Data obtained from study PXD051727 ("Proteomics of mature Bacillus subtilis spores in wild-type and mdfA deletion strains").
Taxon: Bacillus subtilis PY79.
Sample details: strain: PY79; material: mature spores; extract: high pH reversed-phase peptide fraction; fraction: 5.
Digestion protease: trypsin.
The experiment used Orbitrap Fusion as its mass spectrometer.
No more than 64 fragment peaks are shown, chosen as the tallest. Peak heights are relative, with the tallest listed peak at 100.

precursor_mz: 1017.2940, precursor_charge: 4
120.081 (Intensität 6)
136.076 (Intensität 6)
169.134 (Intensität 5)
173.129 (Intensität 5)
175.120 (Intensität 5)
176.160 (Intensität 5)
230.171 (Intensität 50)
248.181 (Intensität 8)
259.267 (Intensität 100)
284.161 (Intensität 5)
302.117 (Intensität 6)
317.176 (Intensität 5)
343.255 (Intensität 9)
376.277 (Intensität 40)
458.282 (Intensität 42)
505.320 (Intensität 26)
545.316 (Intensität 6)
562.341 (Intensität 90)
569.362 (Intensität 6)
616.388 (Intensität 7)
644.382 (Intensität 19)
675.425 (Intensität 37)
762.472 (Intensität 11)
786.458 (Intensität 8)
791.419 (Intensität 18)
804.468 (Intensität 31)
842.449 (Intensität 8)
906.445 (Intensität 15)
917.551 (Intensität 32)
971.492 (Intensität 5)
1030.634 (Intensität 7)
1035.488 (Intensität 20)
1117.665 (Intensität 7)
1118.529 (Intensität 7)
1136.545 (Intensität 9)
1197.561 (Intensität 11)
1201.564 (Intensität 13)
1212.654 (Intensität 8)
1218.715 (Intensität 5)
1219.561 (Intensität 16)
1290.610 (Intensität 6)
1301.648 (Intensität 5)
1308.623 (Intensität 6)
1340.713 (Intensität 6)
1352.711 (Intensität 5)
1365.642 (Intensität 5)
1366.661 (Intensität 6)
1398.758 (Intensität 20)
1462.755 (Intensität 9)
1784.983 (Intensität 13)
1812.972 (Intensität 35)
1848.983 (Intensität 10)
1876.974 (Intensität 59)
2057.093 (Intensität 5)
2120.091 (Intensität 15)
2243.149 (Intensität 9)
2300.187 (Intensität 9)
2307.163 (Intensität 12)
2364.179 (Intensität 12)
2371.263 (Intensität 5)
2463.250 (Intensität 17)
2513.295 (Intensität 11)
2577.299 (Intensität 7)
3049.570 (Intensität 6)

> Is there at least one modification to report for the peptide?
Yes. To be listed: a TMT 6/10/11-plex tag on the N-terminus, deamidation on N2, oxidation on M5, a TMT 6/10/11-plex tag on K14 and a TMT 6/10/11-plex tag on K33.

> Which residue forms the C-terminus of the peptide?
K = lysine.

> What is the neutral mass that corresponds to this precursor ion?
4065.147 Da, where the mass equals 4 times (m/z − 1.00728).

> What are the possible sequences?
[TMT6plex]-IN[Deamidated]SVM[Oxidation]DETTAGPGK[TMT6plex]PFGEGVNASLTSLLELGEK[TMT6plex]
Assignment confidence: almost certain

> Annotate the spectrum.
376.277 -> y1 +K[TMT6plex], 505.320 -> y2 +E, 562.341 -> y3 +G, 675.425 -> y4 +L, 804.468 -> y5 +E, 917.551 -> y6 +L, 1030.634 -> y7 +L, 1117.665 -> y8 +S, 1218.715 -> y9 +T, 343.255 -> b1 +[TMT6plex]-I, 458.282 -> b2 +N[Deamidated], 545.316 -> b3 +S, 644.382 -> b4 +V, 791.419 -> b5 +M[Oxidation], 906.445 -> b6 +D, 1035.488 -> b7 +E, 1136.545 -> b8 +T, 1308.623 -> b10 +TA, 1365.642 -> b11 +G, 1876.974 -> b14 +PGK[TMT6plex], 2307.163 -> b18, 2364.179 -> b19 +G, 2463.250 -> b20 +V, 2577.299 -> b21 +N, 786.458 -> y5-H2O, 842.449 -> b6-CH4SO, 971.492 -> b7-CH4SO, 1118.529 -> b8-H2O, 1290.610 -> b10-H2O, 1301.648 -> b11-CH4SO, 1812.972 -> b14-CH4SO, 2057.093 -> b16-CH4SO, 2300.187 -> b19-CH4SO, 2513.295 -> b21-CH4SO, 616.388 -> a4, 1848.983 -> a14, 569.362 -> internal-GPGK[TMT6plex], 120.081 -> imm F, 230.171 -> intact tag

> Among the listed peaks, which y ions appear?
y1, y2, y3, y4, y5, y6, y7, y8 and y9.

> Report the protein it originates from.
Putative dipeptidase YtjP (ytjP, O34944), residues 24 to 56.

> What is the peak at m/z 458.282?
Peak at m/z 458.282, assigned b2: the first 2 residues (IN), charge 1+.

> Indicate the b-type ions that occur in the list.
b1, b2, b3, b4, b5, b6, b7, b8, b10, b11, b14, b18, b19, b20 and b21.